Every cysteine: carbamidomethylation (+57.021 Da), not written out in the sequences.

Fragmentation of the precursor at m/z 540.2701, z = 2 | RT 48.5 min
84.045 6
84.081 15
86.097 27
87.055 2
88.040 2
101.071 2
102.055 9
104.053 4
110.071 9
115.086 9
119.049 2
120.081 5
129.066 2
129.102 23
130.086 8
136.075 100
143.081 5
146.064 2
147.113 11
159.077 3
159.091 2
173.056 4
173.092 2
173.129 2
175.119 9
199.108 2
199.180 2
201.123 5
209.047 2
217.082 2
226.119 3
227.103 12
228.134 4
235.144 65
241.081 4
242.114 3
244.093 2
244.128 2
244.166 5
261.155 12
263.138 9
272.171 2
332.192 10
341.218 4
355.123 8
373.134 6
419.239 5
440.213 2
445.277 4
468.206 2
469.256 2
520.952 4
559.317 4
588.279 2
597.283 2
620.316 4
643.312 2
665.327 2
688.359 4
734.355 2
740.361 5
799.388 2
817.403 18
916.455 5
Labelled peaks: 136.075 (Y immonium), 235.144 (a2), 86.097 (L/I immonium), 129.102 (y1-H2O), 817.403 (y7), 84.081 (K-NH3 immonium), 261.155 (y2), 147.113 (y1), 332.192 (y3), 263.138 (b2), 102.055 (E immonium), 130.086 (y1-NH3), 355.123 (internal-EEN-H2O), 84.045 (E-H2O immonium), 373.134 (internal-EEN), 559.317 (y5), 228.134 (internal-NL), 688.359 (y6), 445.277 (y4), 799.388 (y7-H2O), 87.055 (N immonium), 244.093 (internal-EN), 244.128 (y2-NH3)
Best match: YVEENLANK
Match confidence: 0.99
Not ruled out: none
Chemical formula: C47H74N12O17
Calculated monoisotopic mass: 1078.5295 Da
Precursor neutral mass: 1078.526 Da

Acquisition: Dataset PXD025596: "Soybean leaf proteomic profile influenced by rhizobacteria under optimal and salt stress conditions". The biological source of the sample is Glycine max. Conditions of this sample: material: leaf; setting: growth chamber, vermiculite; time: 28 days after planting. Enzymatic digestion was performed using trypsin. The mass spectrometer was Q Exactive HF.